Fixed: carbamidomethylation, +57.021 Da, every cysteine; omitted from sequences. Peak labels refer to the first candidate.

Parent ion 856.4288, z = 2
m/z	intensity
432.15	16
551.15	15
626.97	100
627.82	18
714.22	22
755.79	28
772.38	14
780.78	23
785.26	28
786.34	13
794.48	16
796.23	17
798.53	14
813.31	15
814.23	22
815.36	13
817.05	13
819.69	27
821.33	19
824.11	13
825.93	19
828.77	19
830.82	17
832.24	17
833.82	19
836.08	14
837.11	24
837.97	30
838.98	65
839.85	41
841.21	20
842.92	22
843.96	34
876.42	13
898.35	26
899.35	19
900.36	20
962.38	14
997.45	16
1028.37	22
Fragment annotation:
551.15: y5
714.22: y6 +Y
785.26: y7 +A
898.35: y8 +L
997.45: y9 +V
814.23: b8
796.23: b8-H2O
786.34: y7+i
815.36: b8+i
899.35: y8+i
Best match: GLDDADQVLAYFAVSK 90%
Elemental formula: C77H118N18O26 | Precursor error: -2.0 ppm | Bond coverage: 5 of 15 | Observed mass: 1710.843 Da | Order not shown by the fragments: G1-Q7, F12-K16

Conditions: Peptides were produced with trypsin as the protease. Fragmented using CID. Expect fragment mass errors of up to 0.5 m/z.